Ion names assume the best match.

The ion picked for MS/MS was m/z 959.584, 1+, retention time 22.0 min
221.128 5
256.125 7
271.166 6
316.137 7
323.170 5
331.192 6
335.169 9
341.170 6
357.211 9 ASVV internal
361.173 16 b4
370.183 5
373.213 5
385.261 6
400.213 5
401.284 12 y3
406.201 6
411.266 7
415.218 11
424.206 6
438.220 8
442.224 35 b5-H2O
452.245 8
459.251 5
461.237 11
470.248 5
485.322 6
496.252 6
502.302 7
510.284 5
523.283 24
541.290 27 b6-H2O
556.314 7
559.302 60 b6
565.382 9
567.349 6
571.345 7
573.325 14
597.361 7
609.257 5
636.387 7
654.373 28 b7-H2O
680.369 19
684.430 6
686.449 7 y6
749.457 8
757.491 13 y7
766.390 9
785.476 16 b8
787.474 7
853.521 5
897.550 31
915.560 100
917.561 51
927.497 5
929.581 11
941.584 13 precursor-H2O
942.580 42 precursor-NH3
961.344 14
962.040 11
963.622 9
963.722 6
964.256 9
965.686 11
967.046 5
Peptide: TTASVVIIR
Estimated probability: 99%
Modifications: none; Formula: C42H78N12O13; Calculated monoisotopic mass: 958.5811 Da; Share of listed intensity explained: 33%; Bonds covered: 5 of 8; From protein: Protein phosphatase 1D (PPM1D, O15297); Protein positions: 173-181; Observed mass: 958.577 Da

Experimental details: The sample material stems from Homo sapiens. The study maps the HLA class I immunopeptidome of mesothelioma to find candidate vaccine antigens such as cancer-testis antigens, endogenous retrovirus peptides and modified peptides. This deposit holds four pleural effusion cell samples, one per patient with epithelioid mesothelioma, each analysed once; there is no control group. Conditions of this sample: material: pleural effusion cells; clinical group: epithelioid malignant pleural mesothelioma; extract: HLA class I peptides (W6/32 immunoprecipitation). Enzyme field: none; sample not digested. MS used: Bruker Daltonics timsTOF series.